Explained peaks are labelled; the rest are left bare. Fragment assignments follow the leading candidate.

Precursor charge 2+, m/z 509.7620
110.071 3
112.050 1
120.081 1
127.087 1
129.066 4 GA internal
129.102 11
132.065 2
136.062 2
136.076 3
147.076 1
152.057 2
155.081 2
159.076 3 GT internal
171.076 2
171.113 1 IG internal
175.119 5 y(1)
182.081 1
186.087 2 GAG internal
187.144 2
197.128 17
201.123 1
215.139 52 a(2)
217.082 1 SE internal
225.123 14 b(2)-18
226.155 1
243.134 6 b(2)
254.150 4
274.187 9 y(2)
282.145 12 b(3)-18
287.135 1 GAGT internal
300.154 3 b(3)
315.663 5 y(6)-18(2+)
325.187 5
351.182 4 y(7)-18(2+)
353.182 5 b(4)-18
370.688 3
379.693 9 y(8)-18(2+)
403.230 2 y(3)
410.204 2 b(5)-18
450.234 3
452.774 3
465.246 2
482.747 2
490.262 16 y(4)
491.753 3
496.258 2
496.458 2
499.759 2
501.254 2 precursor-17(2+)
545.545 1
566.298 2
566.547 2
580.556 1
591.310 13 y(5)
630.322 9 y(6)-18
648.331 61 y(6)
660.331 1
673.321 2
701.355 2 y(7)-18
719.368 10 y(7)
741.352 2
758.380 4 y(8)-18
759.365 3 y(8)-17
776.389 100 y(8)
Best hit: EIGAGTSEVR [99%]
PTMs: none
Theoretical neutral mass: 1017.5091 Da
Mass error: +0.4 ppm
Bonds covered: 8 of 9
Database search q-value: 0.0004
Protein match: Isovaleryl-CoA dehydrogenase, mitochondrial (IVD, P26440)
Protein positions: 404-413
Precursor neutral mass: 1017.509 Da
Order not shown by the fragments: E1-I2

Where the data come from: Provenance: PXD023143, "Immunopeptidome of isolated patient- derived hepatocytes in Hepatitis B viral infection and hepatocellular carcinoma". The sample was obtained from Homo sapiens. Conditions of this sample: extract: HLA-I bound peptides (immunoprecipitation). Measurement was carried out with no protease digestion. These are HCD spectra acquired on Orbitrap Fusion Lumos.